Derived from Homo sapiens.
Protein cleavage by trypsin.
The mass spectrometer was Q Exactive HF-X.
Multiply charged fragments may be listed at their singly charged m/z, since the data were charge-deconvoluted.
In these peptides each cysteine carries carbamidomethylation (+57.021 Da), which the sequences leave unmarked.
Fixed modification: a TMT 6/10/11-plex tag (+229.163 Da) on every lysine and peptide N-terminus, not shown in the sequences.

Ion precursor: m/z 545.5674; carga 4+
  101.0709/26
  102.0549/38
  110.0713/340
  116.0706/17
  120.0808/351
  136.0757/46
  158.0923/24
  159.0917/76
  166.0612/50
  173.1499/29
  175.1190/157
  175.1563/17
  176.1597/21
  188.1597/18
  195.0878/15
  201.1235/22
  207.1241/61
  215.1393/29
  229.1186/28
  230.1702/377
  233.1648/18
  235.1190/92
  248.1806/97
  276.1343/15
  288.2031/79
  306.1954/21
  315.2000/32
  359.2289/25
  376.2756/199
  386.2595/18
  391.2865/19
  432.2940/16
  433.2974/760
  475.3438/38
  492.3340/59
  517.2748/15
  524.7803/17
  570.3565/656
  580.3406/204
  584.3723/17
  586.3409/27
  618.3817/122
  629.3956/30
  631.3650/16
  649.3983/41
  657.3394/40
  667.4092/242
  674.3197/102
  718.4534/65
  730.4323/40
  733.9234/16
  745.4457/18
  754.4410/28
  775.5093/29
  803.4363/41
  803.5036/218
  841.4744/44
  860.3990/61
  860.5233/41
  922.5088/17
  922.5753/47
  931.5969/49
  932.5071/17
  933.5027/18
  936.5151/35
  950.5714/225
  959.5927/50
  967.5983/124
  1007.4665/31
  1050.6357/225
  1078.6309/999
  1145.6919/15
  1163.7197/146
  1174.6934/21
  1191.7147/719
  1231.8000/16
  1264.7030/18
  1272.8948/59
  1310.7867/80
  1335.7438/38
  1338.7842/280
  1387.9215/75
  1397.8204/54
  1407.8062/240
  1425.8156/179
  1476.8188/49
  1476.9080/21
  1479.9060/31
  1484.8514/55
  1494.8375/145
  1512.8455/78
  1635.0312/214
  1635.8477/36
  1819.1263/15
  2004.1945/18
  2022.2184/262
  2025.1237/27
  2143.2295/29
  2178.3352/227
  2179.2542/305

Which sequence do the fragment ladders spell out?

Precursor record: m/z 545.5674 | charge 4+ | neutral mass 2178.240 Da.

We read the y series from the C-terminus, starting from water plus a proton (19.018):
y1 376.2756: +357.2578 = K(+229.16)
y2 433.2974: +57.0218 = G
y3 570.3565: +137.0591 = H
y4 667.4092: +97.0527 = P
y5 754.4410: +87.0318 = S
y6 841.4744: +87.0334 = S
How far from the last y ion to MH+? 1337.77 = residues left unassigned

b ladder, read from the N-terminal end, beginning with a proton (1.007):
b(n) 803.5036: +802.4963 = residues left unassigned
b(n) 950.5714: +147.0678 = F
b(n) 1078.6309: +128.0595 = Q
b(n) 1191.7147: +113.0838 = L/I
b(n) 1338.7842: +147.0695 = F
b(n) 1425.8156: +87.0314 = S
b(n) 1512.8455: +87.0299 = S

Result: (802.4963 Da)FQLFSSPHGK, incomplete where a mass is shown. L stands for leucine or isoleucine, which have the same mass.

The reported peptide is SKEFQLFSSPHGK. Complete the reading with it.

802.4963: [TMT6plex]-SK[TMT6plex]E, 802.495 by calculation
Total: 2178.241 Da calculated, 2178.240 Da from the precursor.

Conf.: 99%
Peaks accounted for: 376.2756 [y1], 433.2974 [y2], 570.3565 [y3], 667.4092 [y4], 754.4410 [y5], 841.4744 [y6], 803.5036 [b3], 950.5714 [b4], 1078.6309 [b5], 1191.7147 [b6], 1338.7842 [b7], 1425.8156 [b8], 1512.8455 [b9], 649.3983 [y4-H2O], 1174.6934 [b6-NH3], 1407.8062 [b8-H2O], 1494.8375 [b9-H2O], 775.5093 [a3], 922.5753 [a4], 1050.6357 [a5], 1163.7197 [a6], 1310.7867 [a7], 1397.8204 [a8], 1484.8514 [a9], 2179.2542 [precursor], 195.0878 [internal-HG], 207.1241 [internal-PH-CO], 235.1190 [internal-PH], 276.1343 [internal-FQ], 101.0709 [Q immonium], 102.0549 [E immonium], 110.0713 [H immonium], 120.0808 [F immonium], 230.1702 [intact tag]